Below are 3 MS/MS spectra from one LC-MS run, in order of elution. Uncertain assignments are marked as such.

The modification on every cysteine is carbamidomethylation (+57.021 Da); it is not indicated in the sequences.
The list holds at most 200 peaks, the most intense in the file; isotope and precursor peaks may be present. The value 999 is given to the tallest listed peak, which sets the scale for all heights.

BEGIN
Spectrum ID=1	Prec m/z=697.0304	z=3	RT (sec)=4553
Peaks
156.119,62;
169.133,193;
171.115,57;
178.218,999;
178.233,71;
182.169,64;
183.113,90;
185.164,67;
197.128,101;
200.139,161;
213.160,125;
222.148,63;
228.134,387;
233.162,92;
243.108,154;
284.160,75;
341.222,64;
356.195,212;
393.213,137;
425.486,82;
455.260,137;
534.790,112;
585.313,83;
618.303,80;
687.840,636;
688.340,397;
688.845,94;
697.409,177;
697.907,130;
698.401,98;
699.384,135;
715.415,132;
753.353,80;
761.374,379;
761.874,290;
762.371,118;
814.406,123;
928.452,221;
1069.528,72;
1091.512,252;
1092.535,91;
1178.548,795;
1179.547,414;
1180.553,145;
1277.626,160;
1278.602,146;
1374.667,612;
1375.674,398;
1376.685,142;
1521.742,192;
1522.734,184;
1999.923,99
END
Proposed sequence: LNQVIFPVSYNDK[GG]FYK, strong, 85%; or LNQVIFPVSYNDKFYK[GG], very weak, 10%
Same sequence; the site is what is uncertain.
Formula: C99H145N23O27
Bond coverage: 11 of 15
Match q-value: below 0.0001
Order not fixed by the main ion series: L1-N2, K13-K16
Fragment assignments (top candidate): 699.384 = y4; 814.406 = y5; 928.452 = y6; 1091.512 = y7; 1178.548 = y8; 1277.626 = y9; 1374.667 = y10; 687.840 = y10 2+; 1521.742 = y11; 761.374 = y11 2+; 228.134 = b2; 356.195 = b3; 455.260 = b4; 715.415 = b6; 200.139 = a2; 169.133 = internal-PV-CO; 185.164 = internal-VI-CO; 197.128 = internal-PV; 213.160 = internal-VI; 243.108 = internal-NQ; 284.160 = internal-PVS; 688.340 = y10 2+ M+1; 688.845 = y10 2+ M+2; 761.874 = y11 2+ M+1; 762.371 = y11 2+ M+2; 1179.547 = y8 M+1; 1180.553 = y8 M+2; 1375.674 = y10 M+1; 1376.685 = y10 M+2; 1522.734 = y11 M+1

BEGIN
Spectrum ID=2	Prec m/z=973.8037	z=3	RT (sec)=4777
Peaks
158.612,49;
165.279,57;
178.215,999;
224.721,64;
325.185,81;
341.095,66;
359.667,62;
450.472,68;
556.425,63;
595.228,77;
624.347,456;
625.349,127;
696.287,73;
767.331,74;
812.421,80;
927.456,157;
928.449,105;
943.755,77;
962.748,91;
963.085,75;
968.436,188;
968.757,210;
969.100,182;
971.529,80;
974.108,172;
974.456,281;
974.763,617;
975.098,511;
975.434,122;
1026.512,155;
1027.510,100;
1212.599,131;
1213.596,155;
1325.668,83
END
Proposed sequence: M[Oxidation]FCQLAK[GG]TCPVQLWVDSTPPPGTR, strong, 90%
Formula: C127H199N35O38S3
Bond coverage: 8 of 23
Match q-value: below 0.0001
Order not fixed by the main ion series: M1-L5, K7-Q12, S17-T18, P19-R24
Fragment assignments: 624.347 = y6; 812.421 = y8; 927.456 = y9; 1026.512 = y10; 1212.599 = y11; 1325.668 = y12; 696.287 = b5; 767.331 = b6; 325.185 = internal-PVQ; 625.349 = y6 M+1; 1027.510 = y10 M+1; 1213.596 = y11 M+1

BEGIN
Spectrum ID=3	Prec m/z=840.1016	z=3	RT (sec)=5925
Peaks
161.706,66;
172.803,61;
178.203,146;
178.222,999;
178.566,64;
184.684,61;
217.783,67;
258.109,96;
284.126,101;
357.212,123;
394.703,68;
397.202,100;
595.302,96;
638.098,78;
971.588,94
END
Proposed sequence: APDLFPTDFKFDTPVDK[GG]LPQL, weak, 45%; or APDLFPTDFK[GG]FDTPVDKLPQL, very weak, 15%; or another sequence or form, weak, 40%
Same sequence; the site is what is uncertain.
Fragment assignments (top candidate): 357.212 = y3; 284.126 = b3; 397.202 = b4

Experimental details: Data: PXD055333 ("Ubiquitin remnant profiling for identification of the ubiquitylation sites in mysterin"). Species of origin: Homo sapiens. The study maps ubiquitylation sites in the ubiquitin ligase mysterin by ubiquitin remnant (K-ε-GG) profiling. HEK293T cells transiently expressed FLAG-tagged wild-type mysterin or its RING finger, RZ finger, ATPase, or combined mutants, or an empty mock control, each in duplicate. Sample conditions: strain: HEK293T; material: cells; genotype: mysterin ATPase mutant (K2426A/K2775A) overexpression; extract: K-ε-GG ubiquitin remnant peptide enrichment. Digestion was done with trypsin. MS2 spectra: HCD, acquired on Orbitrap Fusion Lumos.